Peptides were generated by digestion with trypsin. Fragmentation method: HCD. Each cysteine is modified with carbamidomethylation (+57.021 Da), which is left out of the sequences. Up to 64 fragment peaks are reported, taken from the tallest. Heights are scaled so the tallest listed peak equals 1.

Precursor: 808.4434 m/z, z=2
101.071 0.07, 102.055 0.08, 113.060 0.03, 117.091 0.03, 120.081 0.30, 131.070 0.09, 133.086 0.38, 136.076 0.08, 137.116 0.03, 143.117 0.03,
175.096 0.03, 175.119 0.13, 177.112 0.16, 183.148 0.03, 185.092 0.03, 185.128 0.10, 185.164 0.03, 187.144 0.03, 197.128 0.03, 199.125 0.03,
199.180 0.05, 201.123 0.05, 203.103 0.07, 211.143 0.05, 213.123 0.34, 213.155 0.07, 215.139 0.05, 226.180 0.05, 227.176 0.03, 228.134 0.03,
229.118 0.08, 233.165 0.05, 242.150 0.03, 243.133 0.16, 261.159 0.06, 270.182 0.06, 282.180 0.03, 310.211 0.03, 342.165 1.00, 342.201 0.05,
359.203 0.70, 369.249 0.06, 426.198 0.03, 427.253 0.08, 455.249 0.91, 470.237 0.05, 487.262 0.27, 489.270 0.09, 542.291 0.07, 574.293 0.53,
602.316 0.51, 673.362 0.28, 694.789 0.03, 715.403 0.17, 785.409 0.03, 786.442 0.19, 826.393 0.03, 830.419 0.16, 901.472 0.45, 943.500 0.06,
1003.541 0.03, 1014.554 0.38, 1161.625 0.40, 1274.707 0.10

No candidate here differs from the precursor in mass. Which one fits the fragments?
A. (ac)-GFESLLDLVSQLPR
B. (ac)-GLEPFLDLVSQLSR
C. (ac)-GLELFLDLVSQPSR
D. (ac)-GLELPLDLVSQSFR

C, that is, (ac)-GLELFLDLVSQPSR. Matched b and y ion counts: 1 for A, 4 for B, 16 for C and 6 for D.

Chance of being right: 0.99
Matched peaks: [(101.07, "immonium Q"), (102.06, "immonium E"), (120.08, "immonium F"), (175.12, "y1"), (185.09, "PS internal"), (185.13, "a2"), (201.12, "LD-CO internal"), (213.12, "b2"), (215.14, "LE-CO internal"), (229.12, "LD internal"), (233.17, "LF-CO internal"), (243.13, "LE internal"), (261.16, "LF internal"), (342.17, "b3"), (342.20, "LDL internal"), (359.20, "y3"), (427.25, "a4"), (455.25, "b4"), (470.24, "y4-NH3"), (487.26, "y4"), (489.27, "LFLD internal"), (574.29, "y5"), (602.32, "b5"), (673.36, "y6"), (715.40, "b6"), (786.44, "y7"), (830.42, "b7"), (901.47, "y8"), (1014.55, "y9"), (1161.63, "y10"), (1274.71, "y11")]